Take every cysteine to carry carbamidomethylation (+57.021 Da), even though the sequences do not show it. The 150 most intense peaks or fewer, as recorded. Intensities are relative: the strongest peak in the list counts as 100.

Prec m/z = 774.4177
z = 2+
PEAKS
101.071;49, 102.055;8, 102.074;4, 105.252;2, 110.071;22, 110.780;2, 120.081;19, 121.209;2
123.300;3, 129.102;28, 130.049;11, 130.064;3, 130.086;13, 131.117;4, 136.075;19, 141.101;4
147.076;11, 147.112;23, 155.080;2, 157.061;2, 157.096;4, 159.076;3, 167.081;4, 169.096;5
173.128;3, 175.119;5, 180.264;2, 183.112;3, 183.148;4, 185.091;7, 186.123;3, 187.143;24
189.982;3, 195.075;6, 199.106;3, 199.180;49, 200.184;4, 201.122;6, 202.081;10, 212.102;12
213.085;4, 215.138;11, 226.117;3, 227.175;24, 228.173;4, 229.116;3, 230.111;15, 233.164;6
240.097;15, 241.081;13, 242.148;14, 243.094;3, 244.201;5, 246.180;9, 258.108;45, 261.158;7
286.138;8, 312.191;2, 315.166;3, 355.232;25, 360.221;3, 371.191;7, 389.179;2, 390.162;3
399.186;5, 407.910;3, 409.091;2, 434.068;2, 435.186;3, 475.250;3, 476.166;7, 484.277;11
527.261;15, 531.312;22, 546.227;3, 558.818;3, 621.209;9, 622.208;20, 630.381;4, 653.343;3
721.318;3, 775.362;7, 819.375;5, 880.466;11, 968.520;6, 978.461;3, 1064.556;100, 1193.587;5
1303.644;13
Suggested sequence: LLQEPSSYVGEVVK, 0.99
Elemental formula: C70H114N16O23
Error: -2.2 ppm
Backbone bonds with an ion: 8 of 13
Protein match: 26S proteasome regulatory subunit 8 homolog (DASC09_032430, A0AAV5QMB4)
Position in protein: 56-69
Precursor neutral mass: 1546.821 Da
Residues whose order the peaks leave open: P5-S6, S7-Y8, G10-V12
Explained peaks: 101.071 [Q immonium], 102.055 [E immonium], 102.074 [Q immonium M+1], 129.102 [y1-H2O], 130.086 [y1-NH3], 136.075 [Y immonium], 147.112 [y1], 199.180 [a2], 200.184 [a2 M+1], 227.175 [b2], 246.180 [y2], 286.138 [internal-VGE], 355.232 [b3], 371.191 [internal-LQE], 435.186 [internal-PSSY], 475.250 [y9-H2O(2+)], 484.277 [b4], 531.312 [y5], 630.381 [y6], 880.466 [y8], 1064.556 [y10], 1193.587 [y11], 1303.644 [y12-H2O]

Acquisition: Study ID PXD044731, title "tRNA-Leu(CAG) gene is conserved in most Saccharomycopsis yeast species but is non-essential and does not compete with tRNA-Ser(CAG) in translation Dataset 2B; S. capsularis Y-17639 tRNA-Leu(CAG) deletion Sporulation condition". Biological source: Saccharomycopsis capsularis. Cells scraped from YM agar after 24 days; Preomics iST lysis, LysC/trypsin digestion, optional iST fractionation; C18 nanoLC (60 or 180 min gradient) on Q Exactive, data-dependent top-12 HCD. Conditions of this sample: strain: NRRL Y-17639; genotype: tRNA-Leu(CAG) deletion; material: cells; treatment: sporulation condition; medium: YM agar; time: 24 days at 25 °C. Proteolysis: trypsin. Measured on Q Exactive. Peaks come from MaxQuant's processed lists, in which most multiply charged fragments are given as 1+.